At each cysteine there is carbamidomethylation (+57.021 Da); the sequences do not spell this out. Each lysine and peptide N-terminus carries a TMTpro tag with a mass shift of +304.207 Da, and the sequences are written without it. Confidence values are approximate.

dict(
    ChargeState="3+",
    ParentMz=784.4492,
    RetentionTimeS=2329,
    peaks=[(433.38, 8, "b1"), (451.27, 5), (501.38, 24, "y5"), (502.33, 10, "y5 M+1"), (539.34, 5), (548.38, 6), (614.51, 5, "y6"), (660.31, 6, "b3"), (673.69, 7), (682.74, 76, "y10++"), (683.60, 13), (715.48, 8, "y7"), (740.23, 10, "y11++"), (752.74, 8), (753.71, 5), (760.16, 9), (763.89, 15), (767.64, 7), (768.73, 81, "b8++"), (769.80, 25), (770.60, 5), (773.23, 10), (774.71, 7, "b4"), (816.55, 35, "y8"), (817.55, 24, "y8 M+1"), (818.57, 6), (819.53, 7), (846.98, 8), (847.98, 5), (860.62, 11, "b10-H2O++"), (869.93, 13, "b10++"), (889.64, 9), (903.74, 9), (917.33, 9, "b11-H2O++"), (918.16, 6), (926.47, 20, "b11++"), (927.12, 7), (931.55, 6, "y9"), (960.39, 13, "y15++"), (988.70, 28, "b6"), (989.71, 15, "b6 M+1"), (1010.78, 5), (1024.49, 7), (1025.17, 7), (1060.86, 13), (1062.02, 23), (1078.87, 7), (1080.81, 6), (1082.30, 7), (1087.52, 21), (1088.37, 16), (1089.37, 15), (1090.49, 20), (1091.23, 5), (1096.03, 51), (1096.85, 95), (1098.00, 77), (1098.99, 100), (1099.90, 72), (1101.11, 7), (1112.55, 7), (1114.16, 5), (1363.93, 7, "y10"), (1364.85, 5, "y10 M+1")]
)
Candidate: QNLNVDKDTTLPASAR
Match confidence: firm
Error: +6.6 ppm; Share of listed intensity explained: 36%; Backbone bonds with an ion: 10 of 15; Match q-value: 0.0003; Source protein: Hyaluronan mediated motility receptor (HMMR, O75330); Residues: 52-67; Taxon: Homo sapiens; Order not shown by the fragments: N2-L3, P12-R16

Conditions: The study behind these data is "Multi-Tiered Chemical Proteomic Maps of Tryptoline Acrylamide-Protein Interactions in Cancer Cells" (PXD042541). The biological source of the sample is Homo sapiens. Recorded for this sample: strain: Ramos; material: cells. The enzyme used for digestion was trypsin. Fragmented by CID. Fragments were measured at unit resolution, so match them within 0.5 m/z.